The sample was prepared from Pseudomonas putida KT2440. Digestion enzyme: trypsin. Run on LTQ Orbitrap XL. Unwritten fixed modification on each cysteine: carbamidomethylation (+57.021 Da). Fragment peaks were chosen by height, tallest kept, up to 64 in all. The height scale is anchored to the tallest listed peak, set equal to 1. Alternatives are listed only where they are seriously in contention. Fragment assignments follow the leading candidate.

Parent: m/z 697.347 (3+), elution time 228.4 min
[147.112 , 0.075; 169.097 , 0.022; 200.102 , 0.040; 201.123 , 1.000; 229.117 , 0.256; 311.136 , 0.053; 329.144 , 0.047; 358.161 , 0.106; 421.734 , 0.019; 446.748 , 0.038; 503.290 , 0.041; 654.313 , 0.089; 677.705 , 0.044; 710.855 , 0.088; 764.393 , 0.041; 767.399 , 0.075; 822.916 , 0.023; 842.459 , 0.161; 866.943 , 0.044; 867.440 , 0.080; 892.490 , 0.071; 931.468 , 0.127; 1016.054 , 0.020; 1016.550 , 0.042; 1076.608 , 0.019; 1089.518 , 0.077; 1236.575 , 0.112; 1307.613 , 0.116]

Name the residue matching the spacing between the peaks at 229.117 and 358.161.
The interval measures 129.044 and matches glutamate (E), residue mass 129.043.

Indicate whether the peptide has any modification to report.
The answer is no.

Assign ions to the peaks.
147.112 = y1, 764.393 = y6, 1089.518 = y9, 1236.575 = y10, 1307.613 = y11, 654.313 = y11 2+, 710.855 = y12 2+, 767.399 = y13 2+, 866.943 = y15 2+, 931.468 = y16 2+, 229.117 = b2, 358.161 = b3, 822.916 = y14-NH3 2+, 201.123 = a2, 200.102 = int AQ, 311.136 = int EAQ-H2O, 329.144 = int EAQ, 867.440 = y15 2+ M+1

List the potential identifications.
DIEAQLLAFGMHWSSEKK (0.99)

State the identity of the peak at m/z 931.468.
Ion: y16 2+. m/z: 931.468. Corresponds to the last 16 residues (EAQLLAFGMHWSSEKK), charge 2+.

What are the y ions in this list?
y1, y6, y9, y10, y11, y12, y13, y15 and y16.